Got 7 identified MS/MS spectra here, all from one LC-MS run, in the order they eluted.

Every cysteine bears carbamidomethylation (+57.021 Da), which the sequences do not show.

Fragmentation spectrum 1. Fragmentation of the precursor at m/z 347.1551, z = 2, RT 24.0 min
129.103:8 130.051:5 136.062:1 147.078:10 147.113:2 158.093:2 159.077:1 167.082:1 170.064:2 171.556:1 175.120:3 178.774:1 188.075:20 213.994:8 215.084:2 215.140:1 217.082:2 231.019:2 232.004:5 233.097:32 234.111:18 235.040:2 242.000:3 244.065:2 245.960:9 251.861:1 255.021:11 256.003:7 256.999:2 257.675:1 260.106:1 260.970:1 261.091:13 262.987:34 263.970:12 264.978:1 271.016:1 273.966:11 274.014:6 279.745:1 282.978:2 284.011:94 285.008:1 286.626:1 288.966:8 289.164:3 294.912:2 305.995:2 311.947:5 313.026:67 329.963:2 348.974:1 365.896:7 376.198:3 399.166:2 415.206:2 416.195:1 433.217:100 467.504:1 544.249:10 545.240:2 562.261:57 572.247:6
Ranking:
#1 MEGSGGR	0.99
Precursor error: +6.4 ppm | Share of listed intensity explained: 36%
Assignments: 158.09 is y(1)-NH3 | 175.12 is y(1) | 233.10 is a(2) | 261.09 is b(2) | 289.16 is y(3) | 376.20 is y(4) | 415.21 is y(5)-H2O | 416.20 is y(5)-NH3 | 433.22 is y(5) | 544.25 is y(6)-H2O | 545.24 is y(6)-NH3 | 562.26 is y(6)

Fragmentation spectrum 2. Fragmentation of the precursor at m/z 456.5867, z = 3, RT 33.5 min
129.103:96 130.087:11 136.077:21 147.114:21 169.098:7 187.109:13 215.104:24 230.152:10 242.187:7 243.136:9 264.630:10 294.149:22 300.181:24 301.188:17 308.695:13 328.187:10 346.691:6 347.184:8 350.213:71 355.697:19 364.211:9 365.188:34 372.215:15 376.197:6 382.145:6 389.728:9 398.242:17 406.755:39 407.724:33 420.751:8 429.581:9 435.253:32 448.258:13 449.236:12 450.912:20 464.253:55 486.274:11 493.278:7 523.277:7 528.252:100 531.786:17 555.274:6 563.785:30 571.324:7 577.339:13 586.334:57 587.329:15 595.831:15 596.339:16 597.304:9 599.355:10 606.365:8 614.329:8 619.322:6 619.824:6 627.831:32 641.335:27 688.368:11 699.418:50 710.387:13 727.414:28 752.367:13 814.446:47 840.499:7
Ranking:
#1 LKKNDQIYAM[+15.9949]K	0.99
Precursor error: +7.6 ppm | Share of listed intensity explained: 61%
Assignments: 129.10 is y(1)-H2O | 130.09 is y(1)-NH3 | 136.08 is imm(Y) | 147.11 is y(1) | 230.15 is y(2)-CH4SO | 242.19 is b(2) | 264.63 is y(4) 2+ | 294.15 is y(2) | 300.18 is b(5) 2+ | 301.19 is y(3)-CH4SO | 355.70 is b(6)-NH3 2+ | 364.21 is b(6) 2+ | 365.19 is y(3) | 382.15 is int(YAM[+15.9949]) | 420.75 is b(7) 2+ | 435.25 is precursor-CH4SO 3+ | 450.91 is precursor-NH3 3+ | 464.25 is y(4)-CH4SO | 493.28 is b(8)-H2O 2+ | 528.25 is y(4) | 531.79 is y(9)-CH4SO 2+ | 555.27 is y(9)-NH3 2+ | 563.79 is y(9) 2+ | 577.34 is y(5)-CH4SO | 595.83 is y(10)-CH4SO 2+ | 599.36 is b(5) | 619.32 is y(10)-NH3 2+ | 619.82 is y(10)-NH3 2+ isotope | 627.83 is y(10) 2+ | 641.34 is y(5) | 699.42 is a(6) | 710.39 is b(6)-NH3 | 727.41 is b(6) | 752.37 is y(6)-NH3 | 840.50 is b(7)

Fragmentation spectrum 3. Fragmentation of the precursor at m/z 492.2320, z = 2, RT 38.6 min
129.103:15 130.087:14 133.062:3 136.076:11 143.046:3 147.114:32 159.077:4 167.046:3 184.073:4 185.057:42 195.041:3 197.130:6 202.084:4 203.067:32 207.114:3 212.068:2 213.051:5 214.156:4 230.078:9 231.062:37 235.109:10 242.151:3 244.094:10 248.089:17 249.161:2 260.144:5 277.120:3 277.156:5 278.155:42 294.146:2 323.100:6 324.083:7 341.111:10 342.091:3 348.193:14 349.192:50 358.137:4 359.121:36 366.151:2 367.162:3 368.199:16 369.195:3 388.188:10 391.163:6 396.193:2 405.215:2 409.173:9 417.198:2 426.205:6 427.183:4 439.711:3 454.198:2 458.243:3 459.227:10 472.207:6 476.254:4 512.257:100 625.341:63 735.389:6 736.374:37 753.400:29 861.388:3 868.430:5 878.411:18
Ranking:
#1 N[+0.9840]DQIYAMK	0.99
Precursor error: +6.6 ppm | Share of listed intensity explained: 73%
Assignments: 129.10 is y(1)-H2O | 130.09 is y(1)-NH3 | 136.08 is imm(Y) | 147.11 is y(1) | 203.07 is a(2) | 207.11 is int(YA-CO) | 213.05 is b(2)-H2O | 214.16 is int(QI-CO) | 231.06 is b(2) | 235.11 is int(YA) | 242.15 is int(QI) | 244.09 is int(DQ) | 249.16 is int(IY-CO) | 260.14 is y(2)-H2O | 277.16 is int(IY) | 278.16 is y(2) | 341.11 is b(3)-H2O | 348.19 is int(IYA) | 349.19 is y(3) | 359.12 is b(3) | 366.15 is int(YAM) | 405.22 is int(QIY) | 426.21 is y(7)-NH3 2+ | 454.20 is b(4)-H2O | 472.21 is b(4) | 476.25 is int(QIYA) | 512.26 is y(4) | 625.34 is y(5) | 736.37 is y(6)-NH3 | 753.40 is y(6) | 868.43 is y(7)

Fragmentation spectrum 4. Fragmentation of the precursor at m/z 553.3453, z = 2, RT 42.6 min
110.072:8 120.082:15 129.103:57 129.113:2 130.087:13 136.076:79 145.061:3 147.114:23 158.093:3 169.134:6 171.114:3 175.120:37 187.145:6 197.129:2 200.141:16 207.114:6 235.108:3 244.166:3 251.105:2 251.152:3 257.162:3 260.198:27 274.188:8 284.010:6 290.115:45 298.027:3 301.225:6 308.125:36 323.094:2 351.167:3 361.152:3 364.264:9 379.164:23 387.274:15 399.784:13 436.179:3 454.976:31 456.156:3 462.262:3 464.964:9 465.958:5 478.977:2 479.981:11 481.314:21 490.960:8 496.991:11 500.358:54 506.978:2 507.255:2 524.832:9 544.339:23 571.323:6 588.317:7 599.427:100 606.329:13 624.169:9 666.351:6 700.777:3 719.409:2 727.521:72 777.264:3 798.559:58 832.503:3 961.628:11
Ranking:
#1 GSYAKVLLVR	0.99
Precursor error: +9.5 ppm | Share of listed intensity explained: 70%
Assignments: 129.11 is imm(R) | 136.08 is imm(Y) | 145.06 is b(2) | 158.09 is y(1)-NH3 | 175.12 is y(1) | 200.14 is int(AK) | 207.11 is int(YA-CO) | 235.11 is int(YA) | 251.11 is int(SY) | 257.16 is y(2)-NH3 | 274.19 is y(2) | 290.12 is b(3)-H2O | 308.13 is b(3) | 351.17 is a(4) | 361.15 is b(4)-H2O | 364.26 is y(6) 2+ | 379.16 is b(4) | 387.27 is y(3) | 399.78 is y(7) 2+ | 481.31 is y(8) 2+ | 500.36 is y(4) | 507.26 is b(5) | 524.83 is y(9) 2+ | 544.34 is precursor-H2O 2+ | 588.32 is b(6)-H2O | 599.43 is y(5) | 606.33 is b(6) | 719.41 is b(7) | 727.52 is y(6) | 798.56 is y(7) | 832.50 is b(8) | 961.63 is y(8)

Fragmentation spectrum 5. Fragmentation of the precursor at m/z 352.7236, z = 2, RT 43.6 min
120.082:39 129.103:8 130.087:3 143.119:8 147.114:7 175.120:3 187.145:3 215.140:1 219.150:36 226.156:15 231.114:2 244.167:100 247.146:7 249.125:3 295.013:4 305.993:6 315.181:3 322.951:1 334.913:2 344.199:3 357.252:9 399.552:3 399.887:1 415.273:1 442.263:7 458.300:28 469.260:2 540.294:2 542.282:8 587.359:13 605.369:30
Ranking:
#1 VFTLPK	0.99
Precursor error: +8.2 ppm | Share of listed intensity explained: 85%
Assignments: 120.08 is imm(F) | 129.10 is y(1)-H2O | 130.09 is y(1)-NH3 | 147.11 is y(1) | 187.15 is int(TL-CO) | 215.14 is int(TL) | 219.15 is a(2) | 226.16 is y(2)-H2O | 231.11 is int(FT-H2O) | 244.17 is y(2) | 247.15 is b(2) | 249.13 is int(FT) | 357.25 is y(3) | 458.30 is y(4) | 587.36 is y(5)-H2O | 605.37 is y(5)

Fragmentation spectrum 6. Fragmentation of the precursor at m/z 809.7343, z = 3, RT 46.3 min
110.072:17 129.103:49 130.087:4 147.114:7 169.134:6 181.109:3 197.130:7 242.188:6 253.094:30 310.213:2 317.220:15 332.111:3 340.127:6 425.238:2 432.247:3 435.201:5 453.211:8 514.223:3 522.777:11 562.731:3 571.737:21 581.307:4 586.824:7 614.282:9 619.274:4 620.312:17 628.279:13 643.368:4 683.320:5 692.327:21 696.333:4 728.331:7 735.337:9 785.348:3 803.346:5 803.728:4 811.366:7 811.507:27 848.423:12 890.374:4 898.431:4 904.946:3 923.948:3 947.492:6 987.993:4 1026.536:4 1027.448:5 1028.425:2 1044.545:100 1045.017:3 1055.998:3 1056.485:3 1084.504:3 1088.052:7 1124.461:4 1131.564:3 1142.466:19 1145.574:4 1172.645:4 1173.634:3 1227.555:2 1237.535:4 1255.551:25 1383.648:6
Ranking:
#1 HDSIKDDSEDLKPVIDGMDGIK	0.99
Precursor error: +7.2 ppm | Share of listed intensity explained: 86%
Assignments: 110.07 is imm(H) | 129.10 is y(1)-H2O | 130.09 is y(1)-NH3 | 147.11 is y(1) | 169.13 is int(PV-CO) | 197.13 is int(PV) | 242.19 is y(2)-H2O | 253.09 is b(2) | 310.21 is int(PVI) | 317.22 is y(3) | 332.11 is int(DSE) | 340.13 is b(3) | 432.25 is y(4) | 435.20 is b(4)-H2O | 453.21 is b(4) | 514.22 is b(9) 2+ | 522.78 is y(10) 2+ | 562.73 is b(10)-H2O 2+ | 571.74 is b(10) 2+ | 581.31 is b(5) | 586.82 is y(11) 2+ | 619.27 is b(11)-H2O 2+ | 620.31 is y(6) | 628.28 is b(11) 2+ | 643.37 is y(12) 2+ | 683.32 is b(12)-H2O 2+ | 692.33 is b(12) 2+ | 696.33 is b(6) | 735.34 is y(7) | 803.73 is precursor-H2O 3+ | 811.37 is b(7) | 848.42 is y(8) | 923.95 is y(17) 2+ | 947.49 is y(9) | 987.99 is y(18) 2+ | 1026.54 is y(10)-H2O | 1044.55 is y(10) | 1056.00 is b(19) 2+ | 1084.50 is b(20) 2+ | 1088.05 is y(20) 2+ | 1124.46 is b(10)-H2O | 1142.47 is b(10) | 1145.57 is y(21) 2+ | 1172.65 is y(11) | 1227.56 is a(11) | 1237.54 is b(11)-H2O | 1255.55 is b(11) | 1383.65 is b(12)

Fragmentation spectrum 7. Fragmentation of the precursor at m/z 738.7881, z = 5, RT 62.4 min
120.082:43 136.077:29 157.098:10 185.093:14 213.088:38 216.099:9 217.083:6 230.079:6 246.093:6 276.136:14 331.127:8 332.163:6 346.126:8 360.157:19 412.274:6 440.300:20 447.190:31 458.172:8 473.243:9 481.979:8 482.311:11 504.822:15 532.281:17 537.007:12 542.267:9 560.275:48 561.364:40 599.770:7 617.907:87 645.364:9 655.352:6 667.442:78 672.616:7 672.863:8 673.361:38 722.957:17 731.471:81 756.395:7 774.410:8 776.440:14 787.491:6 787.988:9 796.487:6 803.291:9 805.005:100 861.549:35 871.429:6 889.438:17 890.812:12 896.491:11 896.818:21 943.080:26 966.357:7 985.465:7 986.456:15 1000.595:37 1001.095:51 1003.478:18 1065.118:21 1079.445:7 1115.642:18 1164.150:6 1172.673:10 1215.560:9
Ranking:
#1 SPFDIITDNPDMNTEDYLFQVILEKPIRIPR	0.98
Precursor error: +6.2 ppm | Share of listed intensity explained: 90%
Assignments: 120.08 is imm(F) | 136.08 is imm(Y) | 157.10 is a(2) | 185.09 is b(2) | 213.09 is int(PD) | 216.10 is int(NT) | 217.08 is int(TD) | 230.08 is int(DN) | 246.09 is int(MN) | 276.14 is int(FQ) | 331.13 is int(TDN) | 332.16 is b(3) | 346.13 is int(TED) | 360.16 is int(PFD) | 412.27 is y(10) 3+ | 440.30 is y(7) 2+ | 447.19 is b(4) | 458.17 is int(NPDM) | 473.24 is int(PFDI) | 504.82 is y(8) 2+ | 532.28 is a(5) | 537.01 is y(13) 3+ | 542.27 is b(5)-H2O | 560.28 is b(5) | 561.36 is y(9) 2+ | 617.91 is y(10) 2+ | 645.36 is a(6) | 655.35 is b(6)-H2O | 667.44 is y(11) 2+ | 673.36 is b(6) | 722.96 is y(12)-NH3 2+ | 731.47 is y(12) 2+ | 756.40 is b(7)-H2O | 774.41 is b(7) | 796.49 is y(13)-NH3 2+ | 805.01 is y(13) 2+ | 861.55 is y(14) 2+ | 871.43 is b(8)-H2O | 889.44 is b(8) | 896.49 is y(22) 3+ | 943.08 is y(15) 2+ | 985.47 is b(9)-H2O | 986.46 is b(9)-NH3 | 1000.60 is y(16) 2+ | 1001.10 is y(16) 2+ isotope | 1003.48 is b(9) | 1065.12 is y(17) 2+ | 1115.64 is y(18) 2+ | 1164.15 is y(19)-NH3 2+ | 1172.67 is y(19) 2+ | 1215.56 is b(11)

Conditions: The sample is from Homo sapiens. Cleavage enzyme: trypsin. Fragmentation mode: HCD.